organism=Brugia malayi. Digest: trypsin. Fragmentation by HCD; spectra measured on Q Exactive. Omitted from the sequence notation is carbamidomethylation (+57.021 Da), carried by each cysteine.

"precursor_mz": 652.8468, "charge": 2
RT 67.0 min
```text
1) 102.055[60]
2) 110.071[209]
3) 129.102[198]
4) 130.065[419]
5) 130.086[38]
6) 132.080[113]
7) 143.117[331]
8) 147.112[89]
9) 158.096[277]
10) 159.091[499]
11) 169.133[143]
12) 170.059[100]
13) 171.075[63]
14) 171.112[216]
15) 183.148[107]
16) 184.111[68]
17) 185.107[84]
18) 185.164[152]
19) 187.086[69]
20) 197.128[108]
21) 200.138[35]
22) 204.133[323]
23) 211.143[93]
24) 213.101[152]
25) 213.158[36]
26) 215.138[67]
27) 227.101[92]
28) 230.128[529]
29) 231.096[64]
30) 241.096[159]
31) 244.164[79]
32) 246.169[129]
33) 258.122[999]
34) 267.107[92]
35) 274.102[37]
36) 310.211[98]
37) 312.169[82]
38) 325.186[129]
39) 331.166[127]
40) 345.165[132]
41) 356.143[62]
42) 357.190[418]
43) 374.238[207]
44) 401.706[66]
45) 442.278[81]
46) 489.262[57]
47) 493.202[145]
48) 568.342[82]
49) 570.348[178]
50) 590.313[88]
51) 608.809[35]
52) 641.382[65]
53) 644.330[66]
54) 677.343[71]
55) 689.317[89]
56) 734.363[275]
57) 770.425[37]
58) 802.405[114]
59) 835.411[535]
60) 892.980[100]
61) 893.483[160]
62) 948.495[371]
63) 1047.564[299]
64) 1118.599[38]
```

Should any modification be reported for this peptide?
No modifications to list.

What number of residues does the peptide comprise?
It has 13 residues.

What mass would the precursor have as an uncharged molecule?
It comes to 1303.679 Da, via (m/z − 1.00728) × 2.

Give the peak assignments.
y1 +K: 147.112
y2 +G: 204.133
y4 +GI: 374.238
y5 +D: 489.262
y6 +T: 590.313
y7 +S: 677.343
y8 +G: 734.363
y9 +T: 835.411
y10 +I: 948.495
y11 +V: 1047.564
y12 +A: 1118.599
b2 +WA: 258.122
b3 +V: 357.190
y1-H2O: 129.102
y1-NH3: 130.086
a2: 230.128
p-NH3²⁺: 644.330
int(AV-CO): 143.117
int(AV): 171.112
int(VI-CO): 185.164
int(IT-H2O): 197.128
int(VI): 213.158
int(IT): 215.138
int(TDG): 274.102
W immonium: 159.091

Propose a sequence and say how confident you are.
WAVITGSTDGIGK
ID confidence: 0.99
Other candidates: none close